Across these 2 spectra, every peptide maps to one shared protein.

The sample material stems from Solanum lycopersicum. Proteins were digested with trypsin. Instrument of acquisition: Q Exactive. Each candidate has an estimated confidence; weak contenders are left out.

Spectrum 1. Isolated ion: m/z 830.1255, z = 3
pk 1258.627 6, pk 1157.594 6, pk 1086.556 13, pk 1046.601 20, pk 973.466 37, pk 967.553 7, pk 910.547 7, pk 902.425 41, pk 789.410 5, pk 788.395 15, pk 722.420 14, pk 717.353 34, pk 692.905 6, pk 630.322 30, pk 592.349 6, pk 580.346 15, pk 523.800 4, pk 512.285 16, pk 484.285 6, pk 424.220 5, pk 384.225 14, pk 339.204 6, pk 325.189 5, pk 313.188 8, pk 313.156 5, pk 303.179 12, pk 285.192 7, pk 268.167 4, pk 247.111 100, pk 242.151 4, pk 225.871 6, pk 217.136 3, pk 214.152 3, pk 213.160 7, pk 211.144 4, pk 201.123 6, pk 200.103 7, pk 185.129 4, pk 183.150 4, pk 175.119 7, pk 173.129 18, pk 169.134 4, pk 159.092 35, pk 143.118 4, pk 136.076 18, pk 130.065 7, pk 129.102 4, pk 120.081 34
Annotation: y1 (175.119), y2 (303.179), y5 (630.322), y6 (717.353), y7 (788.395), y8 (902.425), y9 (973.466), y10 (1086.556), y11 (1157.594), y12 (1258.627), b3 (200.103), b4 (313.188), b5 (384.225), b6 (512.285), b8 (722.420), b12 (1046.601), a4 (285.192), a6 (484.285), internal PI-CO (183.150), internal IA (185.129), internal PI (211.144), internal AGI (242.151), internal PVGA (325.189), internal QPI (339.204)
Possible sequences: {"AAGIAQPIPVGALATALANASPTEQR": "99%"}

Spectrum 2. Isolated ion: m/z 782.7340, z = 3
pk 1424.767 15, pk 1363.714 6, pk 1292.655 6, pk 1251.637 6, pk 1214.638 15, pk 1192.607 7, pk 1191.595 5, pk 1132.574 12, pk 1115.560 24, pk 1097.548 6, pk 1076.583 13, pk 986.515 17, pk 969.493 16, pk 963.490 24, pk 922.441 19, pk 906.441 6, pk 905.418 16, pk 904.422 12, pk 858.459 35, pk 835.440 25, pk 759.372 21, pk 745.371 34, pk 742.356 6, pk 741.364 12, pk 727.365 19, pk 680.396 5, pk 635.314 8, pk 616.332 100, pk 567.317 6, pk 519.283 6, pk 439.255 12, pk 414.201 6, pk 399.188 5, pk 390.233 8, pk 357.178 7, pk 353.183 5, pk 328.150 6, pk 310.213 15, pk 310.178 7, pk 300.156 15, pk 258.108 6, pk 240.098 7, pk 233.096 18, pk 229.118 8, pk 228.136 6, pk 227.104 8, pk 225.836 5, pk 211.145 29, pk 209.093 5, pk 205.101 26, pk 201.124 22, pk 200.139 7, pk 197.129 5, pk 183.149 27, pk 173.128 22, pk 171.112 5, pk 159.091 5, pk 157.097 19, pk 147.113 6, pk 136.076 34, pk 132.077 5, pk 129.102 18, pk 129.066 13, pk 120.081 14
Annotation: y1 (147.113), y4 (390.233), y5 (519.283), y6 (616.332), y7 (745.371), y8 (858.459), y9 (986.515), y10 (1115.560), y11 (1214.638), y13 (1424.767), b2 (233.096), b7 (759.372), b8 (922.441), b10 (1132.574), y1-H2O (129.102), y2-H2O (200.139), y2-NH3 (201.124), y6-NH3++ (300.156), y7-H2O (727.365), y9-NH3 (969.493), y10-H2O (1097.548), y17-H2O++ (963.490), b7-H2O (741.364), b8-H2O (904.422), b8-NH3 (905.418), a2 (205.101), internal LG (171.112), internal PL-CO (183.149), internal EP-H2O (209.093), internal PL (211.145), internal EP (227.104), internal NL (228.136), internal VE (229.118), internal EQ-H2O (240.098), internal EQ (258.108), internal PLV (310.213), internal PET (328.150), internal ENL (357.178), internal PETA (399.188), internal LGEN (414.201), internal PLVE (439.255), internal PLVEQ (567.317), internal PLVEQL (680.396), immonium Y (136.076)
Possible sequences: {"TMLGENLYPLVEQLEPETAAK": "99%"}

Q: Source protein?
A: Polyadenylate-binding protein (LOC101258105, A0A3Q7FCR4).

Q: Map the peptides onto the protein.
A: AAGIAQPIPVGALATALANASPTEQR (537-562), TMLGENLYPLVEQLEPETAAK (563-583).

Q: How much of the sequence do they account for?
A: The covered part amounts to 47 of 643 residues (7%).